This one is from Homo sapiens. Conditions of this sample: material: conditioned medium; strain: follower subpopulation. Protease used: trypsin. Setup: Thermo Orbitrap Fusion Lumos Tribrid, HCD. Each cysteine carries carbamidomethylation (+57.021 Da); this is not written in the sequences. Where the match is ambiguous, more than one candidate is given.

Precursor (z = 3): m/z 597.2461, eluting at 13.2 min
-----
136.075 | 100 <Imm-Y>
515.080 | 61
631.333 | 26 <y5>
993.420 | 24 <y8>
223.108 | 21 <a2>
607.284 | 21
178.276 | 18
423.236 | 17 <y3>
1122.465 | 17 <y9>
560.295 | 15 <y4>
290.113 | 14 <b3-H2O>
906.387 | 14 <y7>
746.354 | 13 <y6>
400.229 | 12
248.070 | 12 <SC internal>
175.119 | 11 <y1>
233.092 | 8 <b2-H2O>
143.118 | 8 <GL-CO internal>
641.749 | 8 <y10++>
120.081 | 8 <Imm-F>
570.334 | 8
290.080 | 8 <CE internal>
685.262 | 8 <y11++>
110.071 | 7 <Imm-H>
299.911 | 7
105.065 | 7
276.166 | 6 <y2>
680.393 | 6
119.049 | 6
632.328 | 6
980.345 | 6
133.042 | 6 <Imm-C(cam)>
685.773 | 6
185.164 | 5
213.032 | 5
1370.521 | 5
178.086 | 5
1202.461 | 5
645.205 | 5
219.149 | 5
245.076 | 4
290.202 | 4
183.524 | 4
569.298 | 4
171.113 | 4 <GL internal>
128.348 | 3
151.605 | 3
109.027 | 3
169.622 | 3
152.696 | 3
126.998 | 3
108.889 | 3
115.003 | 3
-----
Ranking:
1) YSGLSCESCDAHFTR (confidence 99%)
PTMs: only the fixed ones | Molecular formula: C73H108N22O27S2 | Calculated monoisotopic mass: 1788.7196 Da | Intensity explained: 60% | Bonds covered: 11 of 14 | Protein match: Basement membrane-specific heparan sulfate proteoglycan core protein (HSPG2, P98160) | Residues: 737-751 | Organism: Homo sapiens | Neutral mass: 1788.716 Da